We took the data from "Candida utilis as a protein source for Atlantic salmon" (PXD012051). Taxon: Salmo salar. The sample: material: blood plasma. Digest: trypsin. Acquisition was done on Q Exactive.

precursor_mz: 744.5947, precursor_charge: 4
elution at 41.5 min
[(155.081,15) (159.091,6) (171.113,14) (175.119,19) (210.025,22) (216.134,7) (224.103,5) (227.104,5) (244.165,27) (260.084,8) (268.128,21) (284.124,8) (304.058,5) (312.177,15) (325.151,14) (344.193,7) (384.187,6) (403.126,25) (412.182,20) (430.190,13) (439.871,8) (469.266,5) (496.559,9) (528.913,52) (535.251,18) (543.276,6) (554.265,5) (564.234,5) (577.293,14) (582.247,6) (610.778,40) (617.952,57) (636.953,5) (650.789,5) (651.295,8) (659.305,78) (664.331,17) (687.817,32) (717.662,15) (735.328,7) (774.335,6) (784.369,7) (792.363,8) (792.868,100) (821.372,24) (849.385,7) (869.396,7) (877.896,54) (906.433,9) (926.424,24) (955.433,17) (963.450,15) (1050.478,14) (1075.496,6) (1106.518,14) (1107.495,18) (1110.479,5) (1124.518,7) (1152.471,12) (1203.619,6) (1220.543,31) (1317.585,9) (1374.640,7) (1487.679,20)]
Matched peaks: y1 +R = 175.119 | y2 +H = 312.177 | y4 +HQ = 577.293 | y5 +S = 664.331 | y8 +GGQ = 906.433 | y9 +G = 963.450 | y10 +S = 1050.478 | y11 +G = 1107.495 | y11++ = 554.265 | y12 +P(+15.99) = 1220.543 | y12++ = 610.778 | y13 +P = 1317.585 | y13++ = 659.305 | y13+++ = 439.871 | y14 +G = 1374.640 | y14++ = 687.817 | y15 +P(+15.99) = 1487.679 | y15+++ = 496.559 | y16++ +P = 792.868 | y16+++ = 528.913 | y17++ +G = 821.372 | y18++ +P(+15.99) = 877.896 | y19++ +P = 926.424 | y19+++ = 617.952 | y20+++ +G = 636.953 | y23++ +GPS = 1075.496 | y27+++ = 849.385 | b2 +GL = 171.113 | b5 +SGD = 430.190 | b6 +L = 543.276 | b13 = 1124.518 | y13-NH3++ = 650.789 | y15-H2O++ = 735.328 | y16-NH3++ = 784.369 | y18-NH3++ = 869.396 | b5-H2O = 412.182 | b13-H2O = 1106.518 | int. GP = 155.081 | int. PE = 227.104 | int. GPP(+15.99) = 268.128 | int. GPE = 284.124 | int. GPP(+15.99)G = 325.151 | int. PP(+15.99)GPP(+15.99)G = 535.251
Best hit: GLSGDLGPEGPSGPP(+15.99)GPP(+15.99)GPP(+15.99)GSGGGQSHQHR
Reliability: probable
Could also be: none
Modified residues: oxidation on P15, oxidation on P18 and oxidation on P21
Theoretical neutral mass: 2974.3554 Da
Backbone bonds with an ion: 21 of 31
Source protein: Complement C1q subcomponent subunit C (C1QC, B5X3K9)
Residues: 82-113
Taxon: Salmo salar
Neutral mass: 2974.350 Da
Order not shown by the fragments: G1-L2, S3-D5, G7-E9, G10-S12, G25-Q27, H29-Q30